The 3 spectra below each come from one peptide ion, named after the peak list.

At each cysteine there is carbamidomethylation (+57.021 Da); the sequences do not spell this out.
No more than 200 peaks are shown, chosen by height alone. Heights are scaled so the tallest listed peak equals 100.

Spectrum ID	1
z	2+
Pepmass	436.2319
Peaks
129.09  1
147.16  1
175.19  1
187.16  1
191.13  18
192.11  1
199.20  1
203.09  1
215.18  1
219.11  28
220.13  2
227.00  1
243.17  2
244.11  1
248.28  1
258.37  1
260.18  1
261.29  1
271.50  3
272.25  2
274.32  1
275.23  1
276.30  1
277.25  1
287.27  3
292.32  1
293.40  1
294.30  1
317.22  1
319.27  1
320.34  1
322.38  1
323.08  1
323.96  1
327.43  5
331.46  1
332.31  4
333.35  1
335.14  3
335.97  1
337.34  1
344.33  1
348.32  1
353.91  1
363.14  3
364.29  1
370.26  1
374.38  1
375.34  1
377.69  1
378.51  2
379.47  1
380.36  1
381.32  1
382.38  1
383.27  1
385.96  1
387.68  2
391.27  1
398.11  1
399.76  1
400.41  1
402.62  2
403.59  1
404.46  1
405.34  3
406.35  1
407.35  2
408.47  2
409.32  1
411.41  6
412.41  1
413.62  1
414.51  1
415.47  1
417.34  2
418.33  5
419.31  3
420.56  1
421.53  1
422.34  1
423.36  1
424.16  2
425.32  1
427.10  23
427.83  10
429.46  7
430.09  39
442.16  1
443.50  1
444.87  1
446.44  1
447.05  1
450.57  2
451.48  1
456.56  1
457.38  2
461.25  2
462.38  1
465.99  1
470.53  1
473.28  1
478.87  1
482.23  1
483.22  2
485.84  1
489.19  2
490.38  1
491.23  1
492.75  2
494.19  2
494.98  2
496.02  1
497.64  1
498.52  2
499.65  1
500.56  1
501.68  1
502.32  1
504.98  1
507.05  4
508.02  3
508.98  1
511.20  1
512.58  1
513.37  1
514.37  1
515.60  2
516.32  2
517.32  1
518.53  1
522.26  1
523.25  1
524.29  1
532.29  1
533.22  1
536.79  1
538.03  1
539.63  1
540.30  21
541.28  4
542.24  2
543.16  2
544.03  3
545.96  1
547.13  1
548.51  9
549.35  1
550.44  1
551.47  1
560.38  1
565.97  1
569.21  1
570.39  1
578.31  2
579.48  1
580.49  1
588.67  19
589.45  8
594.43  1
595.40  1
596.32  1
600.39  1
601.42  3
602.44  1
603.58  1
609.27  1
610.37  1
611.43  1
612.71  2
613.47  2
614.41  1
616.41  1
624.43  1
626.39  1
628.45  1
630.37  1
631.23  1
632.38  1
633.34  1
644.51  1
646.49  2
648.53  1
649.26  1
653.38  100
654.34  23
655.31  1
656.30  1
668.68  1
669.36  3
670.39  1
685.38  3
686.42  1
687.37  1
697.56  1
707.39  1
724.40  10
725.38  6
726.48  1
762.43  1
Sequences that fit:
1. FAIEYTK - very high
Modified residues: none | Mass error: +0.6 ppm | Order not shown by the fragments: Y5-T6
Fragment ions: 653.38 (y5), 219.11 (b2), 654.34 (y5 isotope), 427.10 (precursor-18(2+)), 540.30 (y4), 191.13 (a2), 724.40 (y6), 725.38 (b6), 332.31 (b3), 541.28 (y4 isotope), 461.25 (b4), 462.38 (b4 isotope), 726.48 (b6 isotope)

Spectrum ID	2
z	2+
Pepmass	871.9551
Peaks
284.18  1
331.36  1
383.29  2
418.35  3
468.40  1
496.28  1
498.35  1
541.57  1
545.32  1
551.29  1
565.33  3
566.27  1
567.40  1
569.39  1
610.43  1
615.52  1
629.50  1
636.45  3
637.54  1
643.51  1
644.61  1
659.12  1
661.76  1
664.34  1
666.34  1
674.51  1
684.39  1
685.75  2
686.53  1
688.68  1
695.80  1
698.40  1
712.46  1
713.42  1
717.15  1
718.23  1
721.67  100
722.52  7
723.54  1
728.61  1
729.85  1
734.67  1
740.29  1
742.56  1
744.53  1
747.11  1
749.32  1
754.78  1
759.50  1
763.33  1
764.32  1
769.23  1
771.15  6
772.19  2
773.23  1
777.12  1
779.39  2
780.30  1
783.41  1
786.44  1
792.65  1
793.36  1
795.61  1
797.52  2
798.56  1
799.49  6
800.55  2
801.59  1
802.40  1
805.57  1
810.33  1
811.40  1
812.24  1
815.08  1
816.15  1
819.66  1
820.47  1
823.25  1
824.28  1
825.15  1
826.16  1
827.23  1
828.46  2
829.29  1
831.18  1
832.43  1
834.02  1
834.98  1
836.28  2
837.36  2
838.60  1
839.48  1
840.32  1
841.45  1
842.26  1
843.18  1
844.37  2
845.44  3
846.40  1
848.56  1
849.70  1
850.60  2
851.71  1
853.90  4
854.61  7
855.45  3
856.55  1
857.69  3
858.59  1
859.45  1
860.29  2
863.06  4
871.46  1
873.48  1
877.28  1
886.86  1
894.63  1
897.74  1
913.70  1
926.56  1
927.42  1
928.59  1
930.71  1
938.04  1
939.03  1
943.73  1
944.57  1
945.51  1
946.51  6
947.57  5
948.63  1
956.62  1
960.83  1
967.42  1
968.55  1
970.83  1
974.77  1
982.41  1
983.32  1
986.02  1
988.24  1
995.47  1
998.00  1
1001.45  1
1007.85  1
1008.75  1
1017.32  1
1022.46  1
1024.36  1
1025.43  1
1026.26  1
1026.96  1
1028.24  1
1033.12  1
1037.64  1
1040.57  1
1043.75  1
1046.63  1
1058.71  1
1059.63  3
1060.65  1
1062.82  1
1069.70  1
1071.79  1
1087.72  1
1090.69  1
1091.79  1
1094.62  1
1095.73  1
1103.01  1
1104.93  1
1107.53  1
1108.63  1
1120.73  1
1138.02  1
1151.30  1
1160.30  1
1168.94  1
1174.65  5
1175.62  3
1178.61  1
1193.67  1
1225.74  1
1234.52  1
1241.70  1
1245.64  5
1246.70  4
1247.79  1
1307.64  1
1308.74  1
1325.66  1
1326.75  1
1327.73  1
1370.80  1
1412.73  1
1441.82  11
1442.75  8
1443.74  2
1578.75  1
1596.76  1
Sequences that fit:
1. DSVPVADIFYAFSALK - very high
Modified residues: none | Mass error: +1.7 ppm | Order not shown by the fragments: D1-S2, P4-V5, S13-K16
Fragment ions: 721.67 (y13(2+)), 1441.82 (y13), 1442.75 (y13 isotope), 946.51 (y8), 771.15 (y14(2+)), 799.49 (y7), 1174.65 (y10), 1245.64 (y11), 1246.70 (y11 isotope), 863.06 (precursor-18(2+)), 1175.62 (y10 isotope), 636.45 (y6), 418.35 (y4), 565.33 (y5), 1059.63 (y9), 800.55 (y7 isotope), 779.39 (b8-18), 1060.65 (y9 isotope), 780.30 (b8-18 isotope), 566.27 (y5 isotope), 637.54 (y6 isotope)

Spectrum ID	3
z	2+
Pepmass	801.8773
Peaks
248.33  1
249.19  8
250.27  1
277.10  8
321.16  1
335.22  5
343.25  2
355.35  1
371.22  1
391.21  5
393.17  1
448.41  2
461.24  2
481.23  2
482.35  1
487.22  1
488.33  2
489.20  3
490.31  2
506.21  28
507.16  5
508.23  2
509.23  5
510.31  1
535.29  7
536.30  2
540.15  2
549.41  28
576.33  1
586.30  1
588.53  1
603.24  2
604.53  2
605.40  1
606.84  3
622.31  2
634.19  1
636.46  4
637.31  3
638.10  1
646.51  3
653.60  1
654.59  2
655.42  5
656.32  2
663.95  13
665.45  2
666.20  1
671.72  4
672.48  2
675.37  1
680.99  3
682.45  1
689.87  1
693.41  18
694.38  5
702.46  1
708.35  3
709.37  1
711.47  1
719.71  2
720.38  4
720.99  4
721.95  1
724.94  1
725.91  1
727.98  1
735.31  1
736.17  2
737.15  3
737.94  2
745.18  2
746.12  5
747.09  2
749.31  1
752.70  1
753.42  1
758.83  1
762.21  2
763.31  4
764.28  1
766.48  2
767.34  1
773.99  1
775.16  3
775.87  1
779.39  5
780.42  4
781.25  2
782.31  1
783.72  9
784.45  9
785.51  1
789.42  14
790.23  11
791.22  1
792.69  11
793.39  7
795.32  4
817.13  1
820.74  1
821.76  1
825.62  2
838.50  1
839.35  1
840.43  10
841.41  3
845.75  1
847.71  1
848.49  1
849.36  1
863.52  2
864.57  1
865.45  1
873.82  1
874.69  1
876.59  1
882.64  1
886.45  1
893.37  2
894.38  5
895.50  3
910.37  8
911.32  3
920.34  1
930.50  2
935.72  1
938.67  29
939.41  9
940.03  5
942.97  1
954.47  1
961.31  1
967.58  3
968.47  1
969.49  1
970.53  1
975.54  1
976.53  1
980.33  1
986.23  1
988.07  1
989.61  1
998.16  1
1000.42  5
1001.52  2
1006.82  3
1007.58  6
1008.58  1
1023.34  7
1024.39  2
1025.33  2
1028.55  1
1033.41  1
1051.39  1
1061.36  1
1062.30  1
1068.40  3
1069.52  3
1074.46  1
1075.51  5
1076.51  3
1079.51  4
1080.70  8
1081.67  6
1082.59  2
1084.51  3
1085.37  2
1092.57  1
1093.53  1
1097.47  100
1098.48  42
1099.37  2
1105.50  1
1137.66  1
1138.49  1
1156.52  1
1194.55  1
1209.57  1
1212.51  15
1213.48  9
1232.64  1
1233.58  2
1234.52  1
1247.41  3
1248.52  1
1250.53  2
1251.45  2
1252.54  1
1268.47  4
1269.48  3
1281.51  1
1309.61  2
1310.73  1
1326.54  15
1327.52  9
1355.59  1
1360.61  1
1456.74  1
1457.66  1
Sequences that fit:
1. YLNDPCFGTSLSTK - very high
Modified residues: only the fixed ones | Mass error: +0.3 ppm | Order not shown by the fragments: S10-L11, S12-K14
Fragment ions: 1097.47 (y10), 1098.48 (y10 isotope), 506.21 (b4), 549.41 (y10(2+)), 693.41 (y7), 1326.54 (y12), 1212.51 (y11), 663.95 (y12(2+)), 792.69 (precursor-18(2+)), 840.43 (y8), 1213.48 (y11 isotope), 1327.52 (y12 isotope), 939.41 (a8), 277.10 (b2), 249.19 (a2), 910.37 (b7), 535.29 (y5), 335.22 (y3), 1000.42 (y9), 694.38 (y7 isotope), 507.16 (b4 isotope), 391.21 (b3), 1268.47 (b11), 636.46 (y6), 763.31 (b6), 720.38 (y13(2+)), 1079.51 (y10-18), 841.41 (y8 isotope), 911.32 (b7 isotope), 1068.40 (b9), 489.20 (b4-17), 1269.48 (b11 isotope), 1069.52 (b9 isotope), 745.18 (b6-18), 1309.61 (y12-17), 1251.45 (b11-17), 603.24 (b5), 1250.53 (b11-18), 1001.52 (y9 isotope), 536.30 (y5 isotope), 764.28 (b6 isotope), 1310.73 (y12-17 isotope), 1252.54 (b11-17 isotope)

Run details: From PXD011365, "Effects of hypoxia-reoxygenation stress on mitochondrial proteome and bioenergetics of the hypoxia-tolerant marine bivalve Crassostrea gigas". Material from Magallana gigas was analysed. The digestion used trypsin. Fragment tolerance: 0.5 m/z.